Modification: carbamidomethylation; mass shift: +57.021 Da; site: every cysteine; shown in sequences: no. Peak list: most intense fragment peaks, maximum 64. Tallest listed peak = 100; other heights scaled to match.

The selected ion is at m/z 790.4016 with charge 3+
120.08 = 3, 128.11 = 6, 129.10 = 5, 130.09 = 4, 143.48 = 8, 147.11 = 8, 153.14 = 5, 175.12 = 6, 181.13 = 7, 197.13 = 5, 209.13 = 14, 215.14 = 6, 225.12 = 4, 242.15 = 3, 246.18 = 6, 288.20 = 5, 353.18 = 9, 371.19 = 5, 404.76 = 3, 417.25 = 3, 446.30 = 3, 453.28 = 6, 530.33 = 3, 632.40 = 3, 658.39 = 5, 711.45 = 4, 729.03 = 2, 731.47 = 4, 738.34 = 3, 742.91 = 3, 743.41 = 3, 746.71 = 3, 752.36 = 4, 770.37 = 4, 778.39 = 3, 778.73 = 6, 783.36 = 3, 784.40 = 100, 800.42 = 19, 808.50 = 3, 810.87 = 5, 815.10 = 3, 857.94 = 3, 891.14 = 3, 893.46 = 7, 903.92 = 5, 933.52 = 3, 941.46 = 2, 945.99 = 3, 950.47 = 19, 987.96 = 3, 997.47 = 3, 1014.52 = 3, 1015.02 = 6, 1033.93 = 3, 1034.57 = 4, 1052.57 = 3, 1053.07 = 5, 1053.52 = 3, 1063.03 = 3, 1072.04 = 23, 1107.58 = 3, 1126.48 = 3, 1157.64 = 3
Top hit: [Acetyl]-IADKNADDRFFTSDVSVSLVK
Probability: 85%
PTMs: acetylation on the N-terminus
Molecular formula: C104H165N27O36
Mass error: -3.4 ppm
Cleavages seen: 14 of 20
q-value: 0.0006
Protein match: Condensin complex subunit dpy-26 (dpy-26, G5EGE9)
Location: 305-325
Peaks accounted for:
- y1, 147.11
- y2, 246.18
- y4, 446.30
- y6, 632.40
- y7, 731.47
- y9, 933.52
- y10, 1034.57
- y13++, 742.91
- y14++, 800.42
- y15++, 857.94
- y16++, 893.46
- y17++, 950.47
- y18++, 1014.52
- y19++, 1072.04
- b7, 770.37
- y1-H2O, 129.10
- y1-NH3, 130.09
- y4-NH3++, 215.14
- y17-H2O++, 941.46
- y19-H2O++, 1063.03
- b2-H2O, 209.13
- b7-H2O, 752.36
- b14-H2O++, 810.87
- b16-H2O++, 903.92
- b18-NH3++, 997.47
- a1, 128.11
- p-H2O+++, 784.40
- F immonium, 120.08
- y13++ isotope, 743.41
- y18++ isotope, 1015.02

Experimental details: This one is from Caenorhabditis elegans. Experimental condition: treatment: BS3 cross-linking; dose: 0.5 mM BS3; extract: in-gel trypsin digest of cross-linked bands. Enzyme used for proteolysis: trypsin. The instrument was Orbitrap Ascend.